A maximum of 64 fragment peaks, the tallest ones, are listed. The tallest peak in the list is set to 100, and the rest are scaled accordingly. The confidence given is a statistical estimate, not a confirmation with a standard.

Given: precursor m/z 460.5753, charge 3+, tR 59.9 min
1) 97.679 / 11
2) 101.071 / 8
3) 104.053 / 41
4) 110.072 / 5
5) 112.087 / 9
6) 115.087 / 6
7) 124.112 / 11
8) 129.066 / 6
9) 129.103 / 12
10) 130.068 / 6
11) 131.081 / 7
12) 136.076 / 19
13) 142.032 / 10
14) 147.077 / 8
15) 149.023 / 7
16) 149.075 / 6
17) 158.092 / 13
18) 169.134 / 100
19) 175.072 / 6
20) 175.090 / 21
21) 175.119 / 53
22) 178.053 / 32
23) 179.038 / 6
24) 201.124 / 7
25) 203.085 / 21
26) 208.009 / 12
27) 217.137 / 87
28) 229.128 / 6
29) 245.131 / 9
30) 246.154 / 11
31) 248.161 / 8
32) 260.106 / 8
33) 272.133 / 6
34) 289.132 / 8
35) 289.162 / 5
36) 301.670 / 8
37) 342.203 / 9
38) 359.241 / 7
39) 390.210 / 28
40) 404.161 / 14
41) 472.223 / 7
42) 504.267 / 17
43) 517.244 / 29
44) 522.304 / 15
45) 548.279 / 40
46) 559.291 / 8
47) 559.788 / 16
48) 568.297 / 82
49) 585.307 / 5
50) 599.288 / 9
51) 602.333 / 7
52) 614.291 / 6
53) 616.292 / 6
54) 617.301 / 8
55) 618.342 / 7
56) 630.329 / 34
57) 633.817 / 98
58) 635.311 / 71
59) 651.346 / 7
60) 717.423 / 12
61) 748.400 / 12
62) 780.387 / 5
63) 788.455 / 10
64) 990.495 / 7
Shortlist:
  IMQAREEYLAR (0.99)
Share of listed intensity explained: 45%
Bonds covered: 9 of 10
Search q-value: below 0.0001
Source protein: Pentacotripeptide-repeat region of PRORP domain-containing protein (LtaPh_2017200, A0A640KET7)
Location: 631-641
Neutral mass: 1378.704 Da
Peak labels:
- 175.12: y1
- 246.15: y2
- 359.24: y3
- 522.30: y4
- 651.35: y5
- 780.39: y6
- 504.27: y8^2+
- 568.30: y9^2+
- 633.82: y10^2+
- 245.13: b2
- 158.09: y1-NH3
- 229.13: y2-NH3
- 990.50: y8-NH3
- 559.29: y9-H2O^2+
- 559.79: y9-NH3^2+
- 217.14: a2
- 260.11: internal-MQ
- 101.07: Imm-Q
- 104.05: Imm-M
- 112.09: Imm-R-NH3
- 136.08: Imm-Y
Further peaks fit a co-eluting peptide: C(cam)KDILLSSATNR (3+, m/z 459.91): b2 289.13, y2 289.16, y3 390.21, b3 404.16, b4 517.24, y5 548.28, b5 630.33, y6 635.31, y7 748.40

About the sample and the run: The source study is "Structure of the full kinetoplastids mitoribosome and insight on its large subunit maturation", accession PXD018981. The study's record names Leishmania tarentolae and Trypanosoma cruzi cruzi. Proteolysis was carried out with trypsin. Acquisition details: instrument Q Exactive, fragmentation HCD.